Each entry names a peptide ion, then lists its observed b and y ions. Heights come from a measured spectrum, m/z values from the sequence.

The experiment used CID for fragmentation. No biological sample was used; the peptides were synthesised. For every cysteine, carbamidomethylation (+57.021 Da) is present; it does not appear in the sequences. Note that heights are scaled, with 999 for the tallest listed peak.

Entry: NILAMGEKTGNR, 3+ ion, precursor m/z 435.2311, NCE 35
145.085 / 1 [y2(2+)]
175.119 / 1 [y1]
224.119 / 1 [y4(2+)]
228.134 / 89 [b2]
288.167 / 3 [y5(2+)]
289.162 / 1 [y2]
341.218 / 20 [b3]
346.183 / 5 [y3]
352.688 / 2 [y6(2+)]
381.199 / 13 [y7(2+)]
412.255 / 4 [b4]
429.231 / 10 [b8(2+)]
446.719 / 20 [y8(2+)]
447.231 / 20 [y4]
479.755 / 2 [b9(2+)]
482.237 / 74 [y9(2+)]
508.266 / 1 [b10(2+)]
538.779 / 999 [y10(2+)]
543.296 / 3 [b5]
565.287 / 1 [b11(2+)]
575.326 / 2 [y5]
595.322 / 12 [y11(2+)]
600.317 / 45 [b6]
729.360 / 1 [b7]
761.390 / 1 [y7]
857.455 / 1 [b8]
892.431 / 1 [y8]
963.468 / 1 [y9]

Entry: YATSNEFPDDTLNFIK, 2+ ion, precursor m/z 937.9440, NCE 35
336.155 / 16 [b3]
407.265 / 24 [y3]
423.187 / 11 [b4]
483.251 / 3 [y8(2+)]
521.308 / 56 [y4]
531.777 / 4 [y9(2+)]
537.230 / 11 [b5]
605.311 / 4 [y10(2+)]
634.392 / 22 [y5]
666.273 / 90 [b6]
726.854 / 7 [y12(2+)]
735.440 / 69 [y6]
770.370 / 9 [y13(2+)]
813.341 / 177 [b7]
820.894 / 142 [y14(2+)]
850.467 / 49 [y7]
856.412 / 14 [y15(2+)]
965.494 / 36 [y8]
1025.421 / 22 [b9]
1062.547 / 999 [y9]
1140.448 / 32 [b10]
1209.615 / 443 [y10]
1241.496 / 15 [b11]
1338.658 / 97 [y11]
1354.580 / 23 [b12]
1452.701 / 58 [y12]
1468.623 / 20 [b13]
1539.733 / 38 [y13]
1615.691 / 17 [b14]
1711.817 / 24 [y15]
1728.775 / 37 [b15]

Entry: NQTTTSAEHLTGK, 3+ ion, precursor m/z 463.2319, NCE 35
147.113 / 4 [y1]
204.134 / 4 [y2]
243.109 / 207 [b2]
278.166 / 15 [y5(2+)]
305.182 / 19 [y3]
342.687 / 7 [y6(2+)]
344.156 / 22 [b3]
378.206 / 73 [y7(2+)]
418.266 / 15 [y4]
421.722 / 81 [y8(2+)]
445.204 / 52 [b4]
472.246 / 83 [y9(2+)]
485.715 / 14 [b9(2+)]
522.770 / 352 [y10(2+)]
542.257 / 31 [b10(2+)]
546.252 / 11 [b5]
555.325 / 88 [y5]
573.293 / 999 [y11(2+)]
592.781 / 9 [b11(2+)]
621.291 / 18 [b12(2+)]
633.284 / 52 [b6]
637.323 / 39 [y12(2+)]
684.367 / 11 [y6]
704.321 / 2 [b7]
755.405 / 9 [y7]
833.364 / 2 [b8]
842.437 / 10 [y8]
943.484 / 6 [y9]

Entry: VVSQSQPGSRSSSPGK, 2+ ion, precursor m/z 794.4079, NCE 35
286.176 / 13 [b3]
301.187 / 119 [y3]
388.219 / 36 [y4]
414.235 / 44 [b4]
480.249 / 16 [y10(2+)]
501.267 / 37 [b5]
557.286 / 2 [b11(2+)]
562.283 / 31 [y6]
587.794 / 18 [y12(2+)]
629.325 / 77 [b6]
644.318 / 20 [b13(2+)]
651.823 / 35 [y13(2+)]
692.844 / 3 [b14(2+)]
695.339 / 473 [y14(2+)]
718.384 / 23 [y7]
721.355 / 16 [b15(2+)]
726.378 / 6 [b7]
744.874 / 89 [y15(2+)]
783.400 / 8 [b8]
805.416 / 23 [y8]
862.438 / 47 [y9]
870.432 / 4 [b9]
959.490 / 999 [y10]
1026.533 / 47 [b10]
1087.549 / 59 [y11]
1113.565 / 30 [b11]
1174.581 / 131 [y12]
1200.597 / 60 [b12]
1287.629 / 262 [b13]
1302.640 / 9 [y13]
1389.672 / 44 [y14]
1441.703 / 21 [b15]

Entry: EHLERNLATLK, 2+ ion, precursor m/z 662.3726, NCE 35
260.197 / 108 [y2]
267.109 / 95 [b2]
273.186 / 2 [y5(2+)]
330.208 / 9 [y6(2+)]
333.172 / 5 [b5(2+)]
361.245 / 142 [y3]
380.193 / 77 [b3]
390.193 / 10 [b6(2+)]
408.259 / 17 [y7(2+)]
432.282 / 215 [y4]
446.735 / 42 [b7(2+)]
472.780 / 9 [y8(2+)]
482.254 / 176 [b8(2+)]
509.235 / 51 [b4]
529.322 / 55 [y9(2+)]
532.778 / 343 [b9(2+)]
545.366 / 50 [y5]
589.320 / 237 [b10(2+)]
597.851 / 999 [y10(2+)]
665.337 / 4 [b5]
779.379 / 41 [b6]
815.510 / 156 [y7]
892.464 / 113 [b7]
944.552 / 114 [y8]
963.501 / 293 [b8]
1057.636 / 156 [y9]
1064.548 / 183 [b9]
1177.632 / 269 [b10]
1194.695 / 9 [y10]

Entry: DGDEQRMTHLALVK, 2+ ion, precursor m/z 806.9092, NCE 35
246.181 / 16 [y2]
288.083 / 6 [b3]
359.265 / 55 [y3]
391.250 / 64 [y7(2+)]
416.666 / 25 [b7(2+)]
417.125 / 22 [b4]
430.302 / 56 [y4]
467.190 / 15 [b8(2+)]
534.821 / 35 [y9(2+)]
535.720 / 101 [b9(2+)]
543.386 / 51 [y5]
545.184 / 22 [b5]
592.262 / 202 [b10(2+)]
598.850 / 202 [y10(2+)]
627.780 / 568 [b11(2+)]
663.372 / 314 [y11(2+)]
680.445 / 29 [y6]
684.322 / 999 [b12(2+)]
701.285 / 44 [b6]
720.885 / 52 [y12(2+)]
733.856 / 539 [b13(2+)]
749.396 / 969 [y13(2+)]
781.493 / 46 [y7]
832.325 / 13 [b7]
912.534 / 36 [y8]
933.373 / 57 [b8]
1068.635 / 25 [y9]
1070.432 / 66 [b9]
1183.516 / 72 [b10]
1196.693 / 13 [y10]
1254.553 / 76 [b11]
1325.736 / 3 [y11]
1367.637 / 67 [b12]
1440.763 / 41 [y12]
1466.706 / 46 [b13]
1497.784 / 1 [y13]

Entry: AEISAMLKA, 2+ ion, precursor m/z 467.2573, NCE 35
201.087 / 823 [b2]
218.150 / 999 [y2]
267.159 / 64 [y5(2+)]
314.171 / 334 [b3]
331.234 / 97 [y3]
367.217 / 653 [y7(2+)]
401.203 / 195 [b4]
431.739 / 849 [y8(2+)]
462.274 / 41 [y4]
472.240 / 95 [b5]
533.312 / 95 [y5]
603.281 / 137 [b6]
620.344 / 818 [y6]
716.365 / 759 [b7]
733.428 / 842 [y7]
844.460 / 505 [b8]
862.470 / 23 [y8]